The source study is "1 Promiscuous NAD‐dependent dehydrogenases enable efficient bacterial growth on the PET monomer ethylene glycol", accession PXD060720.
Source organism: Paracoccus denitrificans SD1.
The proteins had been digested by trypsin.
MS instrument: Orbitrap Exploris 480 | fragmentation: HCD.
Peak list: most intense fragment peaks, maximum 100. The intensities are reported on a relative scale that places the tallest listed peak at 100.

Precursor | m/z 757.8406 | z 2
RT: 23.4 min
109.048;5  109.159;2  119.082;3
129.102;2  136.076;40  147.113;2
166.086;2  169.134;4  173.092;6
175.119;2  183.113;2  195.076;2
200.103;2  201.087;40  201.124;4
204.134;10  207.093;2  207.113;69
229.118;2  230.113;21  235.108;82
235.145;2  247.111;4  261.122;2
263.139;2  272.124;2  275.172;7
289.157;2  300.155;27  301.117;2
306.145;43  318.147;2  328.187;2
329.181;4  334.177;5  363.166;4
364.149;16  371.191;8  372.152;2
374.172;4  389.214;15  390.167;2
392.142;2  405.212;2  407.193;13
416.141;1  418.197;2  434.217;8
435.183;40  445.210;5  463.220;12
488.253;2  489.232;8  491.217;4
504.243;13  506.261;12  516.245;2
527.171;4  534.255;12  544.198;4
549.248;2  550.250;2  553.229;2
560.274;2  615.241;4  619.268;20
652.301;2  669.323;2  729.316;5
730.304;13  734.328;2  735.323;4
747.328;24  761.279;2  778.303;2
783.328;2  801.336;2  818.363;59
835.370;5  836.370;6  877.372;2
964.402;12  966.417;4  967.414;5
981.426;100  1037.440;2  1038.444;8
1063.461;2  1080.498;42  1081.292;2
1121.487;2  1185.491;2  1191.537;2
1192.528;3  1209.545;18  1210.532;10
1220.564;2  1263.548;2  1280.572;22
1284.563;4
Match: AYAEVYAQDDNAGK (99%)
Elemental formula: C65H95N17O25; Calculated mass: 1513.6685 Da; Error: -1.2 ppm; Explained intensity: 81%; From protein: Catalase-peroxidase (katG, A1B4Z0); Observed mass: 1513.667 Da; Order taken from the database: A1-Y2
Peak assignments:
y1-H2O: 129.102
imm. Y: 136.076
y1: 147.113
internal AE-CO: 173.092
internal AQ: 200.103
internal AE: 201.087
internal EV-CO: 201.124
y2: 204.134
a2: 207.113
internal EV: 229.118
b2: 235.108
internal VY-CO: 235.145
internal VY: 263.139
y3: 275.172
internal AEV: 300.155
internal DNA: 301.117
b3: 306.145
internal VYA: 334.177
internal YAQ: 363.166
internal YAE: 364.149
y4: 389.214
a4: 407.193
internal DDNA: 416.141
b4: 435.183
internal YAEV: 463.220
y9²⁺: 491.217
y5: 504.243
a5: 506.261
b5-H2O: 516.245
b5: 534.255
y6: 619.268
y7-H2O: 729.316
y7-NH3: 730.304
y7: 747.328
y8-NH3: 801.336
y8: 818.363
y9-NH3: 964.402
y9: 981.426
y10-NH3: 1063.461
y10: 1080.498
y11-H2O: 1191.537
y11: 1209.545
y12-NH3: 1263.548
y12: 1280.572